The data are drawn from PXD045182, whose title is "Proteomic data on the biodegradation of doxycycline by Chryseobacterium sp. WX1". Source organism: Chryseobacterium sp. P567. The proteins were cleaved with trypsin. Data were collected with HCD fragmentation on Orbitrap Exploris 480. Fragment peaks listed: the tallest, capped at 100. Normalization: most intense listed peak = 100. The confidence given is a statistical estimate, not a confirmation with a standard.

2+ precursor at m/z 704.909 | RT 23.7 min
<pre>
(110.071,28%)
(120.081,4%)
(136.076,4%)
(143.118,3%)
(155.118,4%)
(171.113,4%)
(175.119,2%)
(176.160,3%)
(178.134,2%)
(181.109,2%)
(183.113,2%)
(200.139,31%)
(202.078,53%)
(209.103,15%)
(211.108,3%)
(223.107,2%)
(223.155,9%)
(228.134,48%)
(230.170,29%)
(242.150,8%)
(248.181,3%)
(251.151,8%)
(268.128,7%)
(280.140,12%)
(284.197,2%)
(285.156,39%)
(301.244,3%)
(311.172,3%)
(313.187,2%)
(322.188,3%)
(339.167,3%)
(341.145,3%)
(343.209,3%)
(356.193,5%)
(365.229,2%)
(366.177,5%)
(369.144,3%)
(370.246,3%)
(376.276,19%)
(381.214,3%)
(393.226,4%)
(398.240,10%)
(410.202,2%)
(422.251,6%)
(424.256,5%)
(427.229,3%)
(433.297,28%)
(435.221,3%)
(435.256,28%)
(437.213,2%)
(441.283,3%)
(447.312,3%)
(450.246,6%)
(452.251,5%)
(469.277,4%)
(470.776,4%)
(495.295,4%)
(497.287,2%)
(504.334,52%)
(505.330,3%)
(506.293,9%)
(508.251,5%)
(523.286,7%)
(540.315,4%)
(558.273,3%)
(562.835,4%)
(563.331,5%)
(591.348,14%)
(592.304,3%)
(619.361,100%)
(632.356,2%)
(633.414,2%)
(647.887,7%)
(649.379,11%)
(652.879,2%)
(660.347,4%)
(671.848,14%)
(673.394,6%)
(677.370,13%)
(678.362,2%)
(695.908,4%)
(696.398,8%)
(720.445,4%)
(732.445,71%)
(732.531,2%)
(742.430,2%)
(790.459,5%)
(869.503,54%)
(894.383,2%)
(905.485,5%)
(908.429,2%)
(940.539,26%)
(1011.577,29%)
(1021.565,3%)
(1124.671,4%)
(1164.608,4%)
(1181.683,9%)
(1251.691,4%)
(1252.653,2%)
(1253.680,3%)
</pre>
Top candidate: NIGIAAHIDAGK(+229.16) (99%)
Modified residues: a TMT 6/10/11-plex tag on K12; Molecular formula: C59[13C]4H106N17[15N]O18; Share of listed intensity explained: 79%; Cleavages seen: 11 of 11; Neutral mass: 1407.803 Da; Residues whose order the peaks leave open: none
Assignments: 376.28 = y_1 | 433.30 = y_2 | 504.33 = y_3 | 619.36 = y_4 | 732.45 = y_5 | 869.50 = y_6 | 435.26 = y_6 2+ | 940.54 = y_7 | 470.78 = y_7 2+ | 1011.58 = y_8 | 506.29 = y_8 2+ | 1124.67 = y_9 | 562.84 = y_9 2+ | 1181.68 = y_10 | 591.35 = y_10 2+ | 647.89 = y_11 2+ | 228.13 = b_2 | 285.16 = b_3 | 398.24 = b_4 | 469.28 = b_5 | 540.32 = b_6 | 677.37 = b_7 | 790.46 = b_8 | 905.49 = b_9 | 497.29 = y_8-H2O 2+ | 211.11 = b_2-NH3 | 268.13 = b_3-NH3 | 381.21 = b_4-NH3 | 452.25 = b_5-NH3 | 523.29 = b_6-NH3 | 660.35 = b_7-NH3 | 200.14 = a_2 | 370.25 = a_4 | 441.28 = a_5 | 649.38 = a_7 | 695.91 = precursor-H2O 2+ | 696.40 = precursor-NH3 2+ | 143.12 = int(IG-CO) | 171.11 = int(IG) | 181.11 = int(AH-CO) | 209.10 = int(AH) | 223.16 = int(HI-CO) | 242.15 = int(GIA) | 251.15 = int(HI) | 280.14 = int(AAH) | 284.20 = int(IGI) | 313.19 = int(GIAA) | 322.19 = int(AHI) | 366.18 = int(HID) | 393.23 = int(IAAH) | 437.21 = int(AHID) | 110.07 = imm(H) | 230.17 = whole tag